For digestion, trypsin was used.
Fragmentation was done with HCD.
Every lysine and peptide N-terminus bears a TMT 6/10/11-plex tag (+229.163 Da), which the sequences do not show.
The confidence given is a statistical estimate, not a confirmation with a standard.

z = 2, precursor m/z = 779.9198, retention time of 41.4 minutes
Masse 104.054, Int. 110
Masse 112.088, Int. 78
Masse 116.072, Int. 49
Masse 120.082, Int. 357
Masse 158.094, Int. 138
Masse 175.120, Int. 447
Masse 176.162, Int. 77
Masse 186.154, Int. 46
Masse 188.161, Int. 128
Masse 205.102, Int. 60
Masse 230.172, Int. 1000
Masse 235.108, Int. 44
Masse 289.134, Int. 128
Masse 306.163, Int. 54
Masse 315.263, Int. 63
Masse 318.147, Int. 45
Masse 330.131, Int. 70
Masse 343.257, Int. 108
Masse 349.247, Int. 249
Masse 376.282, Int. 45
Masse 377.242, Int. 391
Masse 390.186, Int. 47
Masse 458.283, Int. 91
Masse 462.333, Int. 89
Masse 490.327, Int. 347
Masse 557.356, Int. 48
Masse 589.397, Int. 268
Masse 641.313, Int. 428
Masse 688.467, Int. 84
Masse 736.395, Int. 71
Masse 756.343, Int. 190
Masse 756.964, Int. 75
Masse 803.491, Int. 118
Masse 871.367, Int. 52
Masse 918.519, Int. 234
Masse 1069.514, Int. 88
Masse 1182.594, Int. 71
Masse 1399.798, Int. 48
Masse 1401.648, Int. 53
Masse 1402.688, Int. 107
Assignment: FLVVDDFSTMR, 99%
Molecular formula: C68[13C]4H112N15[15N]O20S
Matched intensity: 82%
Backbone bonds with an ion: 8 of 10
Measured neutral mass: 1557.825 Da
What each peak is:
- M immonium, 104.054
- R-NH3 immonium, 112.088
- F immonium, 120.082
- y1-NH3, 158.094
- y1, 175.120
- whole tag, 230.172
- int(FS), 235.108
- y2-NH3, 289.134
- y2, 306.163
- int(VDD), 330.131
- a1, 349.247
- b1, 377.242
- y3-NH3, 390.186
- a2, 462.333
- b2, 490.327
- b3, 589.397
- y5, 641.313
- b4, 688.467
- y6, 756.343
- b5, 803.491
- y7, 871.367
- b6, 918.519
- y9, 1069.514
- y10, 1182.594